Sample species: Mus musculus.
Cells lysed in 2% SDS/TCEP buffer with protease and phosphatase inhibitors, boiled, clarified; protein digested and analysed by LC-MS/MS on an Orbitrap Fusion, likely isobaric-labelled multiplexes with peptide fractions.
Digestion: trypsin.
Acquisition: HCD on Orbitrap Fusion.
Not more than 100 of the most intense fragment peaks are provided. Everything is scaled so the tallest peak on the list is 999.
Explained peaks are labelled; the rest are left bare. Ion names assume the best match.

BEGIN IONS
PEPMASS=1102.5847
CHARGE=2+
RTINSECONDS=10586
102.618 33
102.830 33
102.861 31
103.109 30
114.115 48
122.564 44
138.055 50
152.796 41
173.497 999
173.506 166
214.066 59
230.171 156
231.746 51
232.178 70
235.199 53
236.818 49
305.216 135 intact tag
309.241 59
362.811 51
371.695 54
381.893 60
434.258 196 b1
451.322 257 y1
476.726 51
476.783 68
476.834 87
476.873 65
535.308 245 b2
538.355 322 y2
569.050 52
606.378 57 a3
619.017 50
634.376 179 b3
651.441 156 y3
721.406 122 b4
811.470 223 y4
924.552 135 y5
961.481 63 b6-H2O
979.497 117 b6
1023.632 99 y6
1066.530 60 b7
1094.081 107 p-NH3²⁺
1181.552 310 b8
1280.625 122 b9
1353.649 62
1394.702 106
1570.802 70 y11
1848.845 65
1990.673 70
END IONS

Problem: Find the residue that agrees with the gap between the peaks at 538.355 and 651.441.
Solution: They sit 113.086 apart, and that matches leucine or isoleucine (L/I) (residue mass 113.084).

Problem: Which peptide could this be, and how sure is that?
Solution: [TMTpro]-ETVSEESN[Deamidated]VLC[Carbamidomethyl]LSK[TMTpro] 99%

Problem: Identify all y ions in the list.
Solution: y1, y2, y3, y4, y5, y6 and y11.

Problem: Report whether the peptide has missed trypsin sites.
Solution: Missed sites: 0.